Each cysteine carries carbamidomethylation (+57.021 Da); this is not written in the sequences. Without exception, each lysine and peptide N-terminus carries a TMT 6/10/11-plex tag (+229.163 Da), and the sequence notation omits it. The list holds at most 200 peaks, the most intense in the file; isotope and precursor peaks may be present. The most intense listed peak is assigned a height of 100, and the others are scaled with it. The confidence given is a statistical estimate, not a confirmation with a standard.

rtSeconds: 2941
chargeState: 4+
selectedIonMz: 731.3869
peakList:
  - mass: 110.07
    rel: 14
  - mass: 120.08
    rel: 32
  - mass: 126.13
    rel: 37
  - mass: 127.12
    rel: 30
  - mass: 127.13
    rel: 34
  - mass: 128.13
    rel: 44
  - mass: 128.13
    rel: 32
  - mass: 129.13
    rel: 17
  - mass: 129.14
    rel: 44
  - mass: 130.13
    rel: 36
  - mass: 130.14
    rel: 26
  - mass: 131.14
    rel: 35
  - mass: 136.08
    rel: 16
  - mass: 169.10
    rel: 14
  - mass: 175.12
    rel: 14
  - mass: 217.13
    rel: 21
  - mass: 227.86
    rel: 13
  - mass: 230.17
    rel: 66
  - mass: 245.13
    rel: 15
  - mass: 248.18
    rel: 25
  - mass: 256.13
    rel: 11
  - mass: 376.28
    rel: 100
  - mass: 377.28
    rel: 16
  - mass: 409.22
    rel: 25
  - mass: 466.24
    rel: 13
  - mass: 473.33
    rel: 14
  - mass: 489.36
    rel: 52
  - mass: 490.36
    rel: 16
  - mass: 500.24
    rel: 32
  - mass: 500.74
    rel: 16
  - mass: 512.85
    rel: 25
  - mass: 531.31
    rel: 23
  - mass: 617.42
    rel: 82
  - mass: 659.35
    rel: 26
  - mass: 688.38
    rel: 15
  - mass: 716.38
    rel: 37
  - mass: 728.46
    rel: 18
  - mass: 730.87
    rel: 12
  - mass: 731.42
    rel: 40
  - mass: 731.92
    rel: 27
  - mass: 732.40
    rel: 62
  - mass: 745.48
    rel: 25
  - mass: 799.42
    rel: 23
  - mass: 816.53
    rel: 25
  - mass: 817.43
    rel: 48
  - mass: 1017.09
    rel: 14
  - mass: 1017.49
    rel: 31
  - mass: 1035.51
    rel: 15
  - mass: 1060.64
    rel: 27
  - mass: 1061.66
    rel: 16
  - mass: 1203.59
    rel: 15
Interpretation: VSN[+0.9840]GAGTMSVSLVADENPFAQGALK
Assignment confidence: 85%
Also possible: other (confidence 15%)
PTMs: deamidation on N3
Chemical formula: C121[13C]8H210N30[15N]2O42S
Calculated mass: 2921.5210 Da
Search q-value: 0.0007
Source protein: Gelsolin (GSN, P06396)
Position in protein: 303-327
Neutral mass: 2921.518 Da
Order not shown by the fragments: V1-N3, G4-A5, M8-S9, V10-N17, P18-F19, G22-A23
What each peak is: 376.28 y1, 617.42 y4, 230.17 whole tag, 489.36 y2, 817.43 b7, 129.14 reporter ion, 128.13 reporter ion, 126.13 reporter ion, 716.38 b6, 130.13 reporter ion, 131.14 reporter ion, 127.13 reporter ion, 128.13 reporter ion, 120.08 imm F, 1017.49 b9-H2O, 127.12 reporter ion, 1060.64 y8, 659.35 b5, 130.14 reporter ion, 745.48 y5, 816.53 y6, 799.42 b7-H2O, 531.31 b3, 217.13 internal-PF-CO, 728.46 y5-NH3, 129.13 reporter ion, 490.36 y2 isotope, 377.28 y1 isotope, 1203.59 b11-H2O, 245.13 internal-PF, 1035.51 b9

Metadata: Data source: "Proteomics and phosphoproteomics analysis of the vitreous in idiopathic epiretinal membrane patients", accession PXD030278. In terms of species, the sample is from Homo sapiens. Sample details: material: vitreous humor. The protease used was trypsin. Acquired on Orbitrap Exploris 480 with HCD.